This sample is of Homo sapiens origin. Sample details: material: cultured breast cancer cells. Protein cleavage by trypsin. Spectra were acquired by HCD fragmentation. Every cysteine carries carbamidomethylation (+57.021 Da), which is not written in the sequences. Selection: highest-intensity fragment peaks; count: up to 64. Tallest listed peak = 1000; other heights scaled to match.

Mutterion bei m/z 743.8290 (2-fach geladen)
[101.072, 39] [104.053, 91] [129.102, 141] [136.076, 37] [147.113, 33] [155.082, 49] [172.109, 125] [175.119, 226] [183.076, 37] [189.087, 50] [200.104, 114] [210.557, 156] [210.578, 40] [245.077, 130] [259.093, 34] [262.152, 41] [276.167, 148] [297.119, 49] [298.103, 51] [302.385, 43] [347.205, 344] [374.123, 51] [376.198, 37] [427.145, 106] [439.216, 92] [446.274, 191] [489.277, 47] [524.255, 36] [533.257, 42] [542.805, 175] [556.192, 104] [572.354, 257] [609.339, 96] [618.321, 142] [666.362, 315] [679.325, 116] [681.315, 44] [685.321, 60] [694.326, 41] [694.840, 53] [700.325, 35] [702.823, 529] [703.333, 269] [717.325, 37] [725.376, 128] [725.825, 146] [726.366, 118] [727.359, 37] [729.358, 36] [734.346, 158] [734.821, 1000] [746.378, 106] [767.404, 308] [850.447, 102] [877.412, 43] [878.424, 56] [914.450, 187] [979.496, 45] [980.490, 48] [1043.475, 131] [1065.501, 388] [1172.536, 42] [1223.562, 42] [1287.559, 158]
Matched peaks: {"101.072": "a1+", "104.053": "imm. M", "136.076": "imm. Y", "172.109": "a2+", "175.119": "y1+", "183.076": "b2-NH3+", "200.104": "b2+", "245.077": "int(DE)", "259.093": "int(EE)", "276.167": "y2+", "297.119": "b3-H2O+", "298.103": "b3-NH3+", "347.205": "y3+", "374.123": "int(DEE)", "427.145": "b4-NH3+", "446.274": "y4+", "556.192": "b5-NH3+", "609.339": "y5+", "666.362": "y6+", "734.821": "precursor-H2O++", "767.404": "y7+", "850.447": "y8-CH4SO+", "914.450": "y8+", "1043.475": "y9+", "1172.536": "y10+", "1223.562": "y11-CH4SO+", "1287.559": "y11+"}
Match: QADEEM[+15.9949]TGYVATR (very strong)
Chemical formula: C60H95N17O25S
Mass error: +1.9 ppm
Backbone bonds with an ion: 11 of 12
Residues whose order the peaks leave open: Q1-A2